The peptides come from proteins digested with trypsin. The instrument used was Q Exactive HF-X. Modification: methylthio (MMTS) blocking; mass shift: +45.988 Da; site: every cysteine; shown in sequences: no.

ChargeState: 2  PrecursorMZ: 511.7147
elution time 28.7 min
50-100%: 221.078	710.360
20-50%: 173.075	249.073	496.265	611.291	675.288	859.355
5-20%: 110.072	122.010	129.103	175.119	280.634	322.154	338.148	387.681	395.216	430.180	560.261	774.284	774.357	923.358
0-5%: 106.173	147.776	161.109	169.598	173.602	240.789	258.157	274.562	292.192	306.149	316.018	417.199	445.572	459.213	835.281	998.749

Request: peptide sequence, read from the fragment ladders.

Precursor neutral mass is 1021.415 Da (m/z 511.7147, charge state 2+).

y ions read from the C-terminal end; the starting point is water plus a proton (19.018):
y1 175.119: +156.101 = R
y2 322.154: +147.035 = M(+15.99)
y3 459.213: +137.059 = H
y4 560.261: +101.048 = T
y5 675.288: +115.027 = D
y6 774.357: +99.069 = V
y7 923.358: +149.001 = C(+45.99)
Interval from the last y ion to the full peptide (MH+): 99.06 = V

The sequence assigned to this spectrum is VCVDTHM[+15.9949]R, and its computed mass is 1021.414 Da.

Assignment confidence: 0.99
Ions assigned:
  110.07 immonium H
  175.12 y1
  221.08 a2
  249.07 b2
  258.16 y2-CH4SO
  280.63 y4^2+
  306.15 y5-CH4SO^2+
  322.15 y2
  338.15 y5^2+
  387.68 y6^2+
  395.22 y3-CH4SO
  459.21 y3
  496.27 y4-CH4SO
  560.26 y4
  611.29 y5-CH4SO
  675.29 y5
  710.36 y6-CH4SO
  774.36 y6
  859.36 y7-CH4SO
  923.36 y7